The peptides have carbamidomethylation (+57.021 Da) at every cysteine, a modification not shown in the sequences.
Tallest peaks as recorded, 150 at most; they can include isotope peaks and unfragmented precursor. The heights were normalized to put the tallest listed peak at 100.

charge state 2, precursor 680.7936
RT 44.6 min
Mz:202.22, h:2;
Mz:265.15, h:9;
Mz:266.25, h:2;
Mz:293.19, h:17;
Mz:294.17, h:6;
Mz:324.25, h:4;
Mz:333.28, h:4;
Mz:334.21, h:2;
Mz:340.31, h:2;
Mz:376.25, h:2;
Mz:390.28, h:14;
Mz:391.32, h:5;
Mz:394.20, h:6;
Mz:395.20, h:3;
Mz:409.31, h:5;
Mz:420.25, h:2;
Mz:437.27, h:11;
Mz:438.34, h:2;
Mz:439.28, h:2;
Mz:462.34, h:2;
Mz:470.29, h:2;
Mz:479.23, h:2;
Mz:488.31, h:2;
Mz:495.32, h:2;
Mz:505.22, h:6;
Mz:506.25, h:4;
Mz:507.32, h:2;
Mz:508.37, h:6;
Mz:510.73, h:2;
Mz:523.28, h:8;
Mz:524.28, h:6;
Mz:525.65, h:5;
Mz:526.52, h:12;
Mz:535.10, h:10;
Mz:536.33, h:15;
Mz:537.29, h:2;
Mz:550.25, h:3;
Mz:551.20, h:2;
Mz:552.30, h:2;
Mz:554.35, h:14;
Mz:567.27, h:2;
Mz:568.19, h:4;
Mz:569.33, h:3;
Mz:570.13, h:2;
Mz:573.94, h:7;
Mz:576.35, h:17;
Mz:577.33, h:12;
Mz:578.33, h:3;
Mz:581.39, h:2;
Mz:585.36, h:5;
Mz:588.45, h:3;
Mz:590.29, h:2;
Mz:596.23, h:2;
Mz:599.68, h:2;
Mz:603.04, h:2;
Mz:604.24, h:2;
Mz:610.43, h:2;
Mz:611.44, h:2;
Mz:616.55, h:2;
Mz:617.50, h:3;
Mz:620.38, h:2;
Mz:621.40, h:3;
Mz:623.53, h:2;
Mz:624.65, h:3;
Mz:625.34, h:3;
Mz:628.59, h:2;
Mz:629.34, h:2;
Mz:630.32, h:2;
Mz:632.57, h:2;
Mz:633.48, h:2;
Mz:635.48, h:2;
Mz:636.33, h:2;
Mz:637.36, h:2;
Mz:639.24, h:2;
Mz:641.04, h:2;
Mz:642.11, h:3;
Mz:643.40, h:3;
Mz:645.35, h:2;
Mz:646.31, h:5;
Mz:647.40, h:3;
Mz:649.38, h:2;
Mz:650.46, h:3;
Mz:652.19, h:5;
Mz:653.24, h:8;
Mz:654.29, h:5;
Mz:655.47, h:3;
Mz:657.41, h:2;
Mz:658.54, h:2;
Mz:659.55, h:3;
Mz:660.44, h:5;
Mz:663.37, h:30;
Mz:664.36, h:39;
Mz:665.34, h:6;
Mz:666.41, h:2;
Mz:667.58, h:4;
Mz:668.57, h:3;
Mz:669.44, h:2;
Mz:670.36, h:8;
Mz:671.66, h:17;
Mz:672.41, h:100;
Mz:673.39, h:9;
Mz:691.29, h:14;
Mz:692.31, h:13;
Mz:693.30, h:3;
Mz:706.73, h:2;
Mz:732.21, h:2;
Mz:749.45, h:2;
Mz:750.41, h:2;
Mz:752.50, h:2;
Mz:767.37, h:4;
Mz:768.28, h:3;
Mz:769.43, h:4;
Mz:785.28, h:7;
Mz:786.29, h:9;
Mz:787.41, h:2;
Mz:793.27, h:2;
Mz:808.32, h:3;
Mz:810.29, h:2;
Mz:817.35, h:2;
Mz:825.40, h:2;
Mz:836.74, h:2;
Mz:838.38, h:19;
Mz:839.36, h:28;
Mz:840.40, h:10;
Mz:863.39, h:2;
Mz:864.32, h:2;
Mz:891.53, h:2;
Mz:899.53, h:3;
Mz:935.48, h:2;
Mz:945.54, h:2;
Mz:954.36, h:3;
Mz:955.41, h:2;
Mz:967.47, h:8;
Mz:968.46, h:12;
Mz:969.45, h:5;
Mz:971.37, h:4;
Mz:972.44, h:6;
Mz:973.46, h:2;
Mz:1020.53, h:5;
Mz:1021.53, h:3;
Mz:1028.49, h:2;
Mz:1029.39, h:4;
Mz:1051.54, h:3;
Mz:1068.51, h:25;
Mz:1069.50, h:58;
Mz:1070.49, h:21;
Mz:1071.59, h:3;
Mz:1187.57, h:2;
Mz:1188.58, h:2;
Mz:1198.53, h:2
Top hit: YETEFDWGGTR, very strong, 99%
PTMs: none
Calculated mass: 1359.5731 Da
Error: -0.4 ppm
Matched intensity: 22%
Cleavages seen: 7 of 10
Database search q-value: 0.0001
Neutral mass: 1359.573 Da
Order taken from the database: Y1-E2, G9-R11
Ions assigned:
265.15	a2+
293.19	b2+
333.28	y3+
376.25	b3-H2O+
390.28	y4+
394.20	b3+
495.32	a4+
505.22	b4-H2O+
523.28	b4+
535.10	y9++
576.35	y5+
670.36	b5+
671.66	precursor-H2O++
691.29	y6+
767.37	b6-H2O+
785.28	b6+
838.38	y7+
967.47	y8+
971.37	b7+
1051.54	y9-NH3+
1068.51	y9+

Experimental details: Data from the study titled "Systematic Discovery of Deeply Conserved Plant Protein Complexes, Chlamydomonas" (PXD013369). The sample originates from Chlamydomonas reinhardtii. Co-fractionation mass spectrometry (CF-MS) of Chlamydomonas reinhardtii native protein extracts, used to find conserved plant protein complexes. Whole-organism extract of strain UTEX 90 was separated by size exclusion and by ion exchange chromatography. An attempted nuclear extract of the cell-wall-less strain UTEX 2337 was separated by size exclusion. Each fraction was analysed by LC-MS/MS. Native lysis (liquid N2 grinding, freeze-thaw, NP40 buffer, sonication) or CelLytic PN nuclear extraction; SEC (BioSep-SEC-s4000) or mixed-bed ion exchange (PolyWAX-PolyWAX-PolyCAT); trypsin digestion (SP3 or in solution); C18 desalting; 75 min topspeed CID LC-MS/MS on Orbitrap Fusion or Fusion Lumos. Experimental condition: run type: fraction series; material: whole cells; fraction: 50. The sample was digested using trypsin. Peptide fragmentation: CID. The fragment scans are low resolution (about ±0.5 m/z).